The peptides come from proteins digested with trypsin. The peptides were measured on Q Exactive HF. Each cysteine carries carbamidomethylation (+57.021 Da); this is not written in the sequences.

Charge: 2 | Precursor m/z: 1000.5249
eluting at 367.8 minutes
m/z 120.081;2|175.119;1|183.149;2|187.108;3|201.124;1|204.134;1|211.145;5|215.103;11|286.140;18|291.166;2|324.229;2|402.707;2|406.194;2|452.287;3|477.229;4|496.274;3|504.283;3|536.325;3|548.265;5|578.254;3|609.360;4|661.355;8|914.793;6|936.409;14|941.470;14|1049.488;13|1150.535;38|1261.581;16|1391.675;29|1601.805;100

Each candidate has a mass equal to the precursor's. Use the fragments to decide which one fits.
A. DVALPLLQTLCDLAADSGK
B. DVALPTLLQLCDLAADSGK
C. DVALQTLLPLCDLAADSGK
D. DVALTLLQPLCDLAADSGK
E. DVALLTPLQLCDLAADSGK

A (DVALPLLQTLCDLAADSGK).

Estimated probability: 0.99
Ions assigned: 183.149: internal LP-CO | 187.108: a2 | 204.134: y2 | 211.145: internal LP | 215.103: b2 | 286.140: b3 | 291.166: y3 | 324.229: internal LPL | 406.194: y4 | 452.287: internal PLLQ | 477.229: y5 | 496.274: b5 | 548.265: y6 | 609.360: b6 | 661.355: y7 | 936.409: y9 | 1049.488: y10 | 1150.535: y11 | 1261.581: y12-NH3 | 1391.675: y13 | 1601.805: y15